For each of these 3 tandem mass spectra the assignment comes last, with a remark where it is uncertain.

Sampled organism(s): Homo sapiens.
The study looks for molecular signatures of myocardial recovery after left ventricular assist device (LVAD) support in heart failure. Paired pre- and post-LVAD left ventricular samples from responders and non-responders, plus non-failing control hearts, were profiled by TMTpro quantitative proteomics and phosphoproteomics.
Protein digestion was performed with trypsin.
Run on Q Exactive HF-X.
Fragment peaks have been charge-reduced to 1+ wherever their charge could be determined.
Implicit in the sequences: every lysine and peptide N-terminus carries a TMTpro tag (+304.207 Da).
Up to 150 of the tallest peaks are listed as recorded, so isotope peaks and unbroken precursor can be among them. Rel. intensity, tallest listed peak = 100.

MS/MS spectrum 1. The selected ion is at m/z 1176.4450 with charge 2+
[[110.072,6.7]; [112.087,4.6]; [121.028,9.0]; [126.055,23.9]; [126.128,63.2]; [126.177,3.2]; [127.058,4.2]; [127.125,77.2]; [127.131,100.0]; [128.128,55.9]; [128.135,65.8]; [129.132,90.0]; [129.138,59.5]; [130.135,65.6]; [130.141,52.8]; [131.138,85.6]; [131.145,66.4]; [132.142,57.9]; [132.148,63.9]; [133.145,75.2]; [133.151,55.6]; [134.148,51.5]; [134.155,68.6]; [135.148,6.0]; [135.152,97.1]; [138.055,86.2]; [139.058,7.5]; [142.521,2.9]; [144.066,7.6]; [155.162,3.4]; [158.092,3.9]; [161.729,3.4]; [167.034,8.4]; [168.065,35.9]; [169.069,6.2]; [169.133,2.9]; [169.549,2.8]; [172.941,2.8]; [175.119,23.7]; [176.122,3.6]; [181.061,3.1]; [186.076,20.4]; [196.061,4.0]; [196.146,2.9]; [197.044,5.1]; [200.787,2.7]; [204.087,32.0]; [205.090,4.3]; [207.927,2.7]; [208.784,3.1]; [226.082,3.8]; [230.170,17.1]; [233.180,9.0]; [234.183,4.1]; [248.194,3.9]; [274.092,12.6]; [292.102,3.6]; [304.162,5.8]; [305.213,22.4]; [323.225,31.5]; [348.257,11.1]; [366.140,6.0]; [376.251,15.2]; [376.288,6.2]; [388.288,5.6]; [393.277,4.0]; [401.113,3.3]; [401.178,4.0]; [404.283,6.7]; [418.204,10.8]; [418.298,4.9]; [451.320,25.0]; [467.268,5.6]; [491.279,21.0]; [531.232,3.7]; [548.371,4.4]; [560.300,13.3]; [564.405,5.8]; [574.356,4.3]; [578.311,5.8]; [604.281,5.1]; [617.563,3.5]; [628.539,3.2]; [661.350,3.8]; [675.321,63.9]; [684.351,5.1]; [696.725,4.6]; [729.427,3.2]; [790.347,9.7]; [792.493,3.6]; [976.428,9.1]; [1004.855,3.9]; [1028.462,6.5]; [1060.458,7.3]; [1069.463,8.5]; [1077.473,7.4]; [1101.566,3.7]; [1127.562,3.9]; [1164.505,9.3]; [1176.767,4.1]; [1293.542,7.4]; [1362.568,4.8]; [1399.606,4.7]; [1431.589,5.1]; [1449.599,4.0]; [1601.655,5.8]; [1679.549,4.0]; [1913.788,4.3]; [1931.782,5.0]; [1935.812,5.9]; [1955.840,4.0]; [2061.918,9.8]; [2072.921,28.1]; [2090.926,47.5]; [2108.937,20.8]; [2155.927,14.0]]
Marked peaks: 127.131 reporter, 135.152 reporter, 129.132 reporter, 131.138 reporter, 127.125 reporter, 133.145 reporter, 134.155 reporter, 131.145 reporter, 128.135 reporter, 130.135 reporter, 132.148 reporter, 675.321 y5, 126.128 reporter, 129.138 reporter, 132.142 reporter, 128.128 reporter, 133.151 reporter, 130.141 reporter, 134.148 reporter, 175.119 y1, 305.213 whole tag, 491.279 b2, 376.251 b1, 560.300 b3-H3PO4, 348.257 a1, 418.204 y3, 790.347 y6, 1164.505 y9, 976.428 y7, 1293.542 y10, 1077.473 y8, 135.148 reporter, 304.162 y2, 604.281 y4, 1362.568 y11-H3PO4, 112.087 immonium R-NH3, 1449.599 y12-H3PO4, 401.178 y3-NH3, 158.092 y1-NH3, 176.122 y1 isotope
Plausible peptides:
  ADS(ph)M(ox)SS(ph)ESTWDAWNER - 0.65
  ADSM(ox)S(ph)S(ph)ESTWDAWNER - 0.20
  ADS(ph)M(ox)S(ph)SESTWDAWNER - 0.10
The doubt is over which residue is modified.
Protein's organism: Homo sapiens

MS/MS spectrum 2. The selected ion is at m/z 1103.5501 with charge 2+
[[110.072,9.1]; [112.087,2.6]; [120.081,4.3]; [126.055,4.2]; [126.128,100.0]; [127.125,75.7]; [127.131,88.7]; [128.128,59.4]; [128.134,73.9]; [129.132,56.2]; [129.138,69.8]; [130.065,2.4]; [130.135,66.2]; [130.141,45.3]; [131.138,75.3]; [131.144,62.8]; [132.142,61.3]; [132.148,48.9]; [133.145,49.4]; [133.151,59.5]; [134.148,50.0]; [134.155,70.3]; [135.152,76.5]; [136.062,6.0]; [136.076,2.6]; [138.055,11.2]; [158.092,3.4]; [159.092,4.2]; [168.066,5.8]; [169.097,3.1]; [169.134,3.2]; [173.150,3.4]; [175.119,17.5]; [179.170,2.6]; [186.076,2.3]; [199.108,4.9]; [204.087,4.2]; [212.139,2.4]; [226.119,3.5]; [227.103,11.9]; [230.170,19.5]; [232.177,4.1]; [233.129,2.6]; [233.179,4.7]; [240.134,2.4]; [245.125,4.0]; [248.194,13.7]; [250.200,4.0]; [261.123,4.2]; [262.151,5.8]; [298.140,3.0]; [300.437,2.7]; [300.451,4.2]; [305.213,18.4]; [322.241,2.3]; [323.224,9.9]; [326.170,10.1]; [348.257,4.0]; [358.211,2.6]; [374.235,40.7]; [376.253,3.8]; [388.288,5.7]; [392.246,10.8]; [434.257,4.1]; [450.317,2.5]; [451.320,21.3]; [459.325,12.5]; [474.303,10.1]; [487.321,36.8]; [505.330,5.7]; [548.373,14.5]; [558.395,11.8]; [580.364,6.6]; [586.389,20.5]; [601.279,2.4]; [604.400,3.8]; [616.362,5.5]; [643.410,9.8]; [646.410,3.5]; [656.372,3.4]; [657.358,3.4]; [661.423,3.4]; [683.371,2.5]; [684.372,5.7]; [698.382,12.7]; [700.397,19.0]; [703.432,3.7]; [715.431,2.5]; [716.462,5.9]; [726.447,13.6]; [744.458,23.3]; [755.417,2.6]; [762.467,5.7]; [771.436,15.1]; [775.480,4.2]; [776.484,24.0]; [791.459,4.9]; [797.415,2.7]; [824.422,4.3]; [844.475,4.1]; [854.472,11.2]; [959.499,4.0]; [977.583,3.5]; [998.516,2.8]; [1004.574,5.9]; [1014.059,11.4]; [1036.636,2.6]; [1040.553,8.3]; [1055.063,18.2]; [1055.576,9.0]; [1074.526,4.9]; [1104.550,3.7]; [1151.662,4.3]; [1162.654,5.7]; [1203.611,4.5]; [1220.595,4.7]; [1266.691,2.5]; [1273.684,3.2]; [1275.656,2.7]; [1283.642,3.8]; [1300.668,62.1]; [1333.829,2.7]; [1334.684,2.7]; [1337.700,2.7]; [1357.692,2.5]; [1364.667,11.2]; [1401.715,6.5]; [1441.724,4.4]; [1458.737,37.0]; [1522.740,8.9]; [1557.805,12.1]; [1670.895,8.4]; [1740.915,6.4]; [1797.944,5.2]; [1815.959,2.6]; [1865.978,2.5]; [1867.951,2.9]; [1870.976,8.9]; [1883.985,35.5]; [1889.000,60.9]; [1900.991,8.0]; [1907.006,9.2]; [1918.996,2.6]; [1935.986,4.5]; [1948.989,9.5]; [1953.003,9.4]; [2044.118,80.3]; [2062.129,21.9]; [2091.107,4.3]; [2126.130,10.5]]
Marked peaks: 126.128 reporter, 127.131 reporter, 135.152 reporter, 127.125 reporter, 131.138 reporter, 128.134 reporter, 134.155 reporter, 129.138 reporter, 130.135 reporter, 131.144 reporter, 1300.668 y11-CH4SO, 132.142 reporter, 133.151 reporter, 128.128 reporter, 129.132 reporter, 134.148 reporter, 133.145 reporter, 132.148 reporter, 130.141 reporter, 1458.737 y13-CH4SO, 487.321 b2-H3PO4, 744.458 b5-H3PO4, 586.389 b3-H3PO4, 700.397 y6, 305.213 whole tag, 175.119 y1, 771.436 y7, 1557.805 y14-CH4SO, 854.472 y8-CH4SO, 1364.667 y11, 474.303 y4, 643.410 b4-H3PO4, 1522.740 y13, 1670.895 y15-CH4SO, 1040.553 y9-CH4SO, 1401.715 y12-CH4SO, 1004.574 b7-H3PO4, 262.151 y2, 684.372 b3, 1203.611 y10-CH4SO, 824.422 b5-H2O, 159.092 immonium W, 245.125 y2-NH3, 158.092 y1-NH3, 656.372 a3, 1337.700 b9-H3PO4, 358.211 y3-NH3, 112.087 immonium R-NH3, 136.076 immonium Y, 683.371 y6-NH3
Plausible peptides:
  S(ph)LVGTPYWM(ox)APEVISR - 0.90
  SLVGT(ph)PYWM(ox)APEVISR - 0.10
The doubt is over which residue is modified.
Formula: C91[13C]7H154N21[15N]2O30PS
Error: -0.4 ppm

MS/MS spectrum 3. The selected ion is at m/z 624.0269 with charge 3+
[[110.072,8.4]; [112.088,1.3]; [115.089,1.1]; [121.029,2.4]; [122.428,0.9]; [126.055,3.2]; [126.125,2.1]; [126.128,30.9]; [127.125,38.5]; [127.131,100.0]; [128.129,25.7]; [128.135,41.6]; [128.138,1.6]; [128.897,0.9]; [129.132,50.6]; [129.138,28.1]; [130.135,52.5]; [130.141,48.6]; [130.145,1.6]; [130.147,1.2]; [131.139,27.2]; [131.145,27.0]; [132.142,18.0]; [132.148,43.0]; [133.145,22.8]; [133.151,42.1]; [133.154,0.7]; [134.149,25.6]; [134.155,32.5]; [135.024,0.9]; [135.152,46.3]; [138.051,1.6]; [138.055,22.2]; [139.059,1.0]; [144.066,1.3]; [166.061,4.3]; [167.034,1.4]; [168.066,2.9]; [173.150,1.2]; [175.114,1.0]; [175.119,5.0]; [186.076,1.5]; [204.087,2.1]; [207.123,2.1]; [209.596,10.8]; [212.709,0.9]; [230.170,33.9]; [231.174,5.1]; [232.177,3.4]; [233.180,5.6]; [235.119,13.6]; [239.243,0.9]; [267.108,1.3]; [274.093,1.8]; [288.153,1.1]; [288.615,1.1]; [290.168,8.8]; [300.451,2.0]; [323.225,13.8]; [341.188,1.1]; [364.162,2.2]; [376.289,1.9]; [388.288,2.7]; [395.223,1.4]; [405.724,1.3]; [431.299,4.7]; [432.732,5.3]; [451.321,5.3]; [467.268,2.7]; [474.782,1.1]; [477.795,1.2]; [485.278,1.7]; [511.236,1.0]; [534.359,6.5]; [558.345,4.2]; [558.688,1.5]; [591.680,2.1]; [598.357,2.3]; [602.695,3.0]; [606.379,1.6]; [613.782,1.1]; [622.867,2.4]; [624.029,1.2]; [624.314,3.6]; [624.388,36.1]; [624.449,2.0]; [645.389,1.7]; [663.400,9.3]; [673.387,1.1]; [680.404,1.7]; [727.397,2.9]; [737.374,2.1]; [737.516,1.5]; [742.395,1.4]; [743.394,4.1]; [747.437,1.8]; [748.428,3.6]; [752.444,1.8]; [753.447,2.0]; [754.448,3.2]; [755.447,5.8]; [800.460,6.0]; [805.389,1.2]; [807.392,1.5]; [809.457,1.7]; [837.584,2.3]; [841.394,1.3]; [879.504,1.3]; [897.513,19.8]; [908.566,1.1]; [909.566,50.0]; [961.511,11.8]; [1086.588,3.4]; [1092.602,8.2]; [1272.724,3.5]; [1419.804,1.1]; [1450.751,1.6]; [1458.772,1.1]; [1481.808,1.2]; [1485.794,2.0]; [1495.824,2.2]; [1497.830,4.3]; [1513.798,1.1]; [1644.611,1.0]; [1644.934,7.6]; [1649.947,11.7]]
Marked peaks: 127.131 reporter, 130.135 reporter, 129.132 reporter, 909.566 b3, 130.141 reporter, 135.152 reporter, 132.148 reporter, 133.151 reporter, 128.135 reporter, 127.125 reporter, 134.155 reporter, 126.128 reporter, 129.138 reporter, 131.139 reporter, 131.145 reporter, 128.129 reporter, 134.149 reporter, 133.145 reporter, 897.513 y5-CH4SO, 132.142 reporter, 961.511 y5, 663.400 y3-CH4SO, 110.072 immonium H, 534.359 y2-CH4SO, 800.460 y4-CH4SO, 451.321 y1, 432.732 y4++, 1272.724 b6, 602.695 prec-CH4SO+++, 727.397 y3, 598.357 y2, 364.162 internal PHE, 126.125 reporter, 130.145 reporter, 128.138 reporter, 737.516 b1, 130.147 reporter, 624.029 prec+++, 133.154 reporter
Plausible peptides:
  KGDPHEM(ox)K - 0.99
Formula: C63[13C]21H139N15[15N]6O23S
Error: -0.6 ppm
Protein's organism: Homo sapiens